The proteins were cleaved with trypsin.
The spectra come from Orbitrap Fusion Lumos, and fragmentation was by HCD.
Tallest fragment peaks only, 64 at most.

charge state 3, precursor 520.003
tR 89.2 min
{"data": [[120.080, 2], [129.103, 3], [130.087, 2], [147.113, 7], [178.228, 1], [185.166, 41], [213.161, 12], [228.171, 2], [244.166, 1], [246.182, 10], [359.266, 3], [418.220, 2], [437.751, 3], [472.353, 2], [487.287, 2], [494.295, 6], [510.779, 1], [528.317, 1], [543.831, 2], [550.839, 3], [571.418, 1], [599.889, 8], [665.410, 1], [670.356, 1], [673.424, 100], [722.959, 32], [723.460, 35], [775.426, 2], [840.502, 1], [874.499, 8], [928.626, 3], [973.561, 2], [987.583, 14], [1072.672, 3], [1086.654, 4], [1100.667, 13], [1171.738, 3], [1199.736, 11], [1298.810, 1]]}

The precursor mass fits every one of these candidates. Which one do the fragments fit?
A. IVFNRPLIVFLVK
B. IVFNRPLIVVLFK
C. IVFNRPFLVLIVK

Selected: C, IVFNRPFLVLIVK. b and y ions matched: 10 for A, 7 for B and 17 for C.

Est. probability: 0.99
Identified fragments: 120.080 -> immonium F | 129.103 -> y1-H2O | 130.087 -> y1-NH3 | 147.113 -> y1 | 185.166 -> a2 | 213.161 -> b2 | 228.171 -> y2-H2O | 246.182 -> y2 | 359.266 -> y3 | 418.220 -> int. FNR | 437.751 -> b7++ | 472.353 -> y4 | 494.295 -> b8++ | 543.831 -> b9++ | 571.418 -> y5 | 599.889 -> y10++ | 673.424 -> y11++ | 722.959 -> y12++ | 723.460 -> y12++ isotope | 874.499 -> b7 | 928.626 -> y8 | 987.583 -> b8 | 1086.654 -> b9 | 1171.738 -> a10 | 1199.736 -> b10